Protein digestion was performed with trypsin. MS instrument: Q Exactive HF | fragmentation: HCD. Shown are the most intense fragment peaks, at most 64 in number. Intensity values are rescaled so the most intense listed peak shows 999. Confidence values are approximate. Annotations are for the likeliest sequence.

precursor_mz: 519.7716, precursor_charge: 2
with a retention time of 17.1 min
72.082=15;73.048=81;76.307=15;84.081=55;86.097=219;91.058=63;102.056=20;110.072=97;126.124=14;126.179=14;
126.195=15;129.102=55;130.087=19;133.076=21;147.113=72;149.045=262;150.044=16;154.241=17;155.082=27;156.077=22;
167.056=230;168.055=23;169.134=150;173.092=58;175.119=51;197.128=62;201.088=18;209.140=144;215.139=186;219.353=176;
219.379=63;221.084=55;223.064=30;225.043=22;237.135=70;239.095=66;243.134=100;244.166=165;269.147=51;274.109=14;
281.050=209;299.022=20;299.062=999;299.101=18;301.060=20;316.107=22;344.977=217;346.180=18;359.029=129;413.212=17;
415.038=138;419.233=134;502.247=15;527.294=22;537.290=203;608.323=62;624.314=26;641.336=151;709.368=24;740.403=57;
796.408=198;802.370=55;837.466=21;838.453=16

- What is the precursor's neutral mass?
  That works out to 1037.529 Da: (m/z − 1.00728) × 2.

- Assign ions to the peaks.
  175.119	y1 +R
537.290	y4 +PHQ
269.147	y4^2
608.323	y5 +A
709.368	y6 +T
796.408	y7 +S
243.134	b2 +LE
502.247	b5 +STA
346.180	y6-H2O^2
215.139	a2
86.097	immonium L/I
102.056	immonium E
110.072	immonium H

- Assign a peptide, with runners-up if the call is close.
  LESTAPHQR 99%

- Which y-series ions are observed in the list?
  y1, y4, y5, y6 and y7.

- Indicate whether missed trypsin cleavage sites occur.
  Count: 0.